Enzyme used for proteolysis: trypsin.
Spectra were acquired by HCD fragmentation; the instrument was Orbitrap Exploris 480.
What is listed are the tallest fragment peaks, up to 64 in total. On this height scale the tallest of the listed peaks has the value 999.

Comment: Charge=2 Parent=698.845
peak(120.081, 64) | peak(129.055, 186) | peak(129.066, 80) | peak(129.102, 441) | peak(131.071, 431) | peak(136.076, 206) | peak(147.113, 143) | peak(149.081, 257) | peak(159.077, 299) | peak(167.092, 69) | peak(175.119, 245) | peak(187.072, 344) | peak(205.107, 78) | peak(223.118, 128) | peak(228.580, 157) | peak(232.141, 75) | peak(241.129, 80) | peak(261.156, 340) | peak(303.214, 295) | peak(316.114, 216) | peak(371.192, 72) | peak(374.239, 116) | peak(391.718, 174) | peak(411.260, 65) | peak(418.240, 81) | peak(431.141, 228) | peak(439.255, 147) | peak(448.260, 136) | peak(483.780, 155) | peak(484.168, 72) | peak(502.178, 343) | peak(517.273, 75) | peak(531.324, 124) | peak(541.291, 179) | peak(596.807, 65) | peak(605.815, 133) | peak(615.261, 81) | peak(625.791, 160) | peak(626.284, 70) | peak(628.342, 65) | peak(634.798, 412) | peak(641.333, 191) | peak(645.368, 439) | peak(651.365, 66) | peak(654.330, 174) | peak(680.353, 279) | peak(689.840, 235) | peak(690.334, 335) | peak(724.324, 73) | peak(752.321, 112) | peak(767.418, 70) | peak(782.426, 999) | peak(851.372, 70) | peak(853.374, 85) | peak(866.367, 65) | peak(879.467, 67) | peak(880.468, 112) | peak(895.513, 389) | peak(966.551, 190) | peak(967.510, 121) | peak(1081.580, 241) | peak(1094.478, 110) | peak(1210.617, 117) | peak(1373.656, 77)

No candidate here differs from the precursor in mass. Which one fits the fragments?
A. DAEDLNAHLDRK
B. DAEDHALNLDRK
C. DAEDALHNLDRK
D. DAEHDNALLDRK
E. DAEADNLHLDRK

C. The matched b and y ions number 17 for A, 19 for B, 25 for C, 14 for D and 17 for E.

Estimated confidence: 0.99
Peaks accounted for: 782.426 is y6, 129.102 is y1-H2O, 645.368 is y5, 895.513 is y7, 187.072 is b2, 502.178 is b5, 690.334 is precursor-NH3^2, 159.077 is a2, 303.214 is y2, 1081.580 is y9, 689.840 is precursor-H2O^2, 431.141 is b4, 316.114 is b3, 641.333 is y11^2, 966.551 is y8, 541.291 is y9^2, 391.718 is y6^2, 625.791 is b11^2, 483.780 is y8^2, 439.255 is y7-H2O^2, 147.113 is y1, 448.260 is y7^2, 605.815 is y10^2, 531.324 is y4, 1210.617 is y10, 752.321 is b7, 1094.478 is b10, 418.240 is y3, 615.261 is b6, 724.324 is a7, 484.168 is b5-H2O, 628.342 is y5-NH3, 866.367 is b8, 596.807 is y10-H2O^2